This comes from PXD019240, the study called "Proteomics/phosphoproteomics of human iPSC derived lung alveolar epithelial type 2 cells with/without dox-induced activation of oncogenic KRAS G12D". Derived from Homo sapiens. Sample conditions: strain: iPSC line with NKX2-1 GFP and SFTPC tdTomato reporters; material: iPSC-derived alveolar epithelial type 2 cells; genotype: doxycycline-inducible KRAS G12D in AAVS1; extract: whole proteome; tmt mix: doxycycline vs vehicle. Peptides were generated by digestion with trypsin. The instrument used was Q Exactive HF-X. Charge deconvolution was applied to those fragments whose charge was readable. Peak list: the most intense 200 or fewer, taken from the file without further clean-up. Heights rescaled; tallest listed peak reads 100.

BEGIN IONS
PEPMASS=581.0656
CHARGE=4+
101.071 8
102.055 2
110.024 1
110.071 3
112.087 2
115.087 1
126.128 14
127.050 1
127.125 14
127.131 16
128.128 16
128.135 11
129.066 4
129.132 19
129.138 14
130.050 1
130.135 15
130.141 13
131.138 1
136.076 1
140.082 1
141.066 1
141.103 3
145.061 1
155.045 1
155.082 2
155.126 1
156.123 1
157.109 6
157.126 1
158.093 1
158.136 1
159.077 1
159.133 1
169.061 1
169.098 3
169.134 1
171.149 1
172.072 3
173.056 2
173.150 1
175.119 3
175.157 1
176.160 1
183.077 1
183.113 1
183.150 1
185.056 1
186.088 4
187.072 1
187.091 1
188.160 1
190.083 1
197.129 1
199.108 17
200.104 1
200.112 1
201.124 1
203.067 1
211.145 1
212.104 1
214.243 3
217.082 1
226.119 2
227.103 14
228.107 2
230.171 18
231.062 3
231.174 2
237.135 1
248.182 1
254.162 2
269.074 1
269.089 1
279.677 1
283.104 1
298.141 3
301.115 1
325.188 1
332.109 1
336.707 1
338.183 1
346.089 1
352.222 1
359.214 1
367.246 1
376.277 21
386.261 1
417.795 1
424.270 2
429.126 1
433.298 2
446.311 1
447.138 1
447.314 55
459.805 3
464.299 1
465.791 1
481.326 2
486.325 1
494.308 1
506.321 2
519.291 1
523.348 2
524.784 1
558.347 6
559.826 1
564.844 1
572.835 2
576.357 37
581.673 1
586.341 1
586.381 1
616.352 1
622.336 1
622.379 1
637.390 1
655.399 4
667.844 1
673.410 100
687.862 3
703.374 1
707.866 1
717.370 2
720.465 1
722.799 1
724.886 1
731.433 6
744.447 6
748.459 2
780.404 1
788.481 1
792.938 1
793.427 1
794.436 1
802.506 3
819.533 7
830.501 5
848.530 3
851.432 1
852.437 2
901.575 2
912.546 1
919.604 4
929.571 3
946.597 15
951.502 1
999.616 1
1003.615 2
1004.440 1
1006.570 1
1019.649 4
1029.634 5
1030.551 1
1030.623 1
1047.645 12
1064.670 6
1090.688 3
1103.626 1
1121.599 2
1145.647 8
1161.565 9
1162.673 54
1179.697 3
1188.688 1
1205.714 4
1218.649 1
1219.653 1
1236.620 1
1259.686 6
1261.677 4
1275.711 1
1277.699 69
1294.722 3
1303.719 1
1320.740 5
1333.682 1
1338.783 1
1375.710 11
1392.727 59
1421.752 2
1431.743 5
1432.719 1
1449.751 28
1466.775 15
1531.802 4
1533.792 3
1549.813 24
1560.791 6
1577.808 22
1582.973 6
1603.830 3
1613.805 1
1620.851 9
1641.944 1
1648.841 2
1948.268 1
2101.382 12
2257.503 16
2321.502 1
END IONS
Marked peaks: 376.28: y1 | 447.31: y2 | 576.36: y3 | 673.41: y4 | 744.45: y5 | 851.43: y14++ | 254.16: b2 | 367.25: b3 | 523.35: b4 | 175.12: b4+++ | 748.46: b6 | 424.27: b7++ | 946.60: b8 | 1047.65: b9 | 1162.67: b10 | 1277.70: b11 | 1392.73: b12 | 1449.75: b13 | 1577.81: b14 | 1648.84: b15 | 558.35: y3-H2O | 279.68: y3-H2O++ | 655.40: y4-H2O | 237.14: b2-NH3 | 506.32: b4-NH3 | 731.43: b6-NH3 | 830.50: b7-NH3 | 929.57: b8-NH3 | 1029.63: b9-H2O | 1030.62: b9-NH3 | 1145.65: b10-NH3 | 572.84: b10-H2O++ | 1259.69: b11-H2O | 1375.71: b12-NH3 | 687.86: b12-H2O++ | 1431.74: b13-H2O | 1432.72: b13-NH3 | 1560.79: b14-NH3 | 780.40: b14-H2O++ | 720.47: a6 | 1019.65: a9 | 1421.75: a13 | 1549.81: a14 | 1620.85: a15 | 141.10: int AP-CO | 145.06: int DG-CO | 158.09: int GQ-CO | 169.10: int AP | 173.06: int DG | 183.11: int VT-H2O | 183.15: int PL-CO | 186.09: int GQ | 199.11: int PE-CO | 200.10: int QA | 201.12: int VT | 203.07: int DD-CO | 211.15: int PL | 217.08: int TD | 226.12: int PQ | 227.10: int PE | 231.06: int DD | 298.14: int APE | 301.12: int DGQ | 325.19: int PQV | 332.11: int TDD | 346.09: int DDD | 447.14: int TDDD | 464.30: int PLRP | 101.07: immonium Q | 102.06: immonium E | 112.09: immonium R-NH3 | 230.17: tag ion | 126.13: reporter ion | 127.13: reporter ion | 127.13: reporter ion | 128.13: reporter ion | 128.14: reporter ion | 129.13: reporter ion | 129.14: reporter ion | 130.14: reporter ion | 130.14: reporter ion | 131.14: reporter ion | 187.09: int GQ M+1 | 200.11: int PE-CO M+1 | 228.11: int PE M+1 | 231.17: tag ion M+1
Candidate: RPLRPQVVTDDDGQAPEAK[TMT6plex] 99%
Mods: a TMT 6/10/11-plex tag on K19 | Formula: C96[13C]4H166N29[15N]O33 | Explained intensity: 80% | Source protein: Adipocyte plasma membrane-associated protein (APMAP, Q9HDC9) | Taxon: Homo sapiens